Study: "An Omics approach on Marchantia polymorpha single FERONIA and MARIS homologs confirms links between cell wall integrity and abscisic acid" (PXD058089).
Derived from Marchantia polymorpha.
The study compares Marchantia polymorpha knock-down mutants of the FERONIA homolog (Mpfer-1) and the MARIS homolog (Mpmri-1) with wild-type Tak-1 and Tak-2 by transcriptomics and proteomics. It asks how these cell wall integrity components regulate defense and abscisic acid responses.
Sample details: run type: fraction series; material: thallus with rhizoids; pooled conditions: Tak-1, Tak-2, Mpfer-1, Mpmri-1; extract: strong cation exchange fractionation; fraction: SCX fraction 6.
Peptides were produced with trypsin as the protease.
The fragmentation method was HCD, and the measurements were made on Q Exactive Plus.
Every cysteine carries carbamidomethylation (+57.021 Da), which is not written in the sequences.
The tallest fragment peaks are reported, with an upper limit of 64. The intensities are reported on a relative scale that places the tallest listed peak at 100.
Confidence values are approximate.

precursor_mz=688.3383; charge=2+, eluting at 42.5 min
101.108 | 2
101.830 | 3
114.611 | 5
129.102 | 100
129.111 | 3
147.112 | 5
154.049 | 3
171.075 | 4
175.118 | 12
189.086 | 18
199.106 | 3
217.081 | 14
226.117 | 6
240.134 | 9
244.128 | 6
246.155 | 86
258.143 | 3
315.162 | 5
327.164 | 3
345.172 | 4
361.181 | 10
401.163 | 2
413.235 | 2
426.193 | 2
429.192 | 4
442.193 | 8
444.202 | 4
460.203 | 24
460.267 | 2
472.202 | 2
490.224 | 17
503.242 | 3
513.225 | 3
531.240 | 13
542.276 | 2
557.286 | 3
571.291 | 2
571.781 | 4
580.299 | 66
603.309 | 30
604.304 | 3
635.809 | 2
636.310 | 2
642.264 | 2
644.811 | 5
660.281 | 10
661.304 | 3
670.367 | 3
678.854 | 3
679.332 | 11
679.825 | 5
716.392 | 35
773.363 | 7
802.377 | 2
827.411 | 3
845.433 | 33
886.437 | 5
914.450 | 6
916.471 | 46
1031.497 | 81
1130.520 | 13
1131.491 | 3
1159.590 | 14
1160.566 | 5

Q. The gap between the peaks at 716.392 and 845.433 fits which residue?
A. The two peaks differ by 129.041; this matches glutamate (E), residue mass 129.043.

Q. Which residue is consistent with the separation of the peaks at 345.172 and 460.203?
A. The two peaks differ by 115.031; this matches aspartate (D), residue mass 115.027.

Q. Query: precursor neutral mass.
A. Applying (m/z − 1.00728) × 2 yields 1374.662 Da.

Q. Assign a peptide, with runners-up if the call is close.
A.
* SEKDAELLEDAR	near certain, 99%

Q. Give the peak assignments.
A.
| m/z | ion |
|---|---|
| 246.155 | y2 |
| 1031.497 | y9 |
| 580.299 | y10^2+ |
| 916.471 | y8 |
| 716.392 | y6 |
| 845.433 | y7 |
| 603.309 | y5 |
| 460.203 | b4 |
| 189.086 | a2 |
| 490.224 | y4 |
| 1159.590 | y10 |
| 217.081 | b2 |
| 1130.520 | b10 |
| 531.240 | b5 |
| 175.118 | y1 |
| 679.332 | prec-H2O^2+ |
| 361.181 | y3 |
| 660.281 | b6 |
| 240.134 | EK-H2O internal |
| 442.193 | b4-H2O |
| 773.363 | b7 |
| 244.128 | KD internal |
| 679.825 | prec-NH3^2+ |
| 345.172 | b3 |
| 571.781 | y10-NH3^2+ |
| 513.225 | b5-H2O |
| 258.143 | EK internal |
| 327.164 | b3-H2O |
| 503.242 | a5 |
| 636.310 | y11-NH3^2+ |
| 571.291 | y10-H2O^2+ |
| 635.809 | y11-H2O^2+ |
| 101.108 | imm K |

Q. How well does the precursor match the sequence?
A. Theoretical m/z = 688.3386, thus error = -0.5 ppm.

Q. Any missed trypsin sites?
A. Yes: after K3 (1 in all).